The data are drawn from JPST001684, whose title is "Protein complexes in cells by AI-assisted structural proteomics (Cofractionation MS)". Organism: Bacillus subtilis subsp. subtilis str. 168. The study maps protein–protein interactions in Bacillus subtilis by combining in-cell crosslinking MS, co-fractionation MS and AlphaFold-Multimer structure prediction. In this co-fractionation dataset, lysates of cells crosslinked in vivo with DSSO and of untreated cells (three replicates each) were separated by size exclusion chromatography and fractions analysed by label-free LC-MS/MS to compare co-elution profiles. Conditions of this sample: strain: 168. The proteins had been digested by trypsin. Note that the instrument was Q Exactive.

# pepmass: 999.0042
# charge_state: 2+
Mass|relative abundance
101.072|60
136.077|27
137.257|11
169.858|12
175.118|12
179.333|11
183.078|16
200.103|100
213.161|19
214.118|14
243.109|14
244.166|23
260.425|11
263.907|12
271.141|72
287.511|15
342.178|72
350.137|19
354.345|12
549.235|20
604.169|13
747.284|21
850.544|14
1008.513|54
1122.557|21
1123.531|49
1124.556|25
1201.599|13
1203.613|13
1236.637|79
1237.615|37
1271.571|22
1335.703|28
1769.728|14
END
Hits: {"AQAYDLVLN(+0.98)GYELGGGSIR": 0.90}
Modified residues: deamidation on N9; Formula: C88H137N23O30; Share of listed intensity explained: 58%; Cleavages seen: 8 of 18; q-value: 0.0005; Protein's organism: Bacillus subtilis; Stretches of unproven order: A1-Q2, Y4-D5, G10-I18
Annotation:
Imm-Q	101.072
Imm-Y	136.077
y1	175.118
b2-NH3	183.078
b2	200.103
LV internal	213.161
b3	271.141
AYD internal	350.137
b5	549.235
y10	1008.513
y11	1123.531
y12	1236.637
y13	1335.703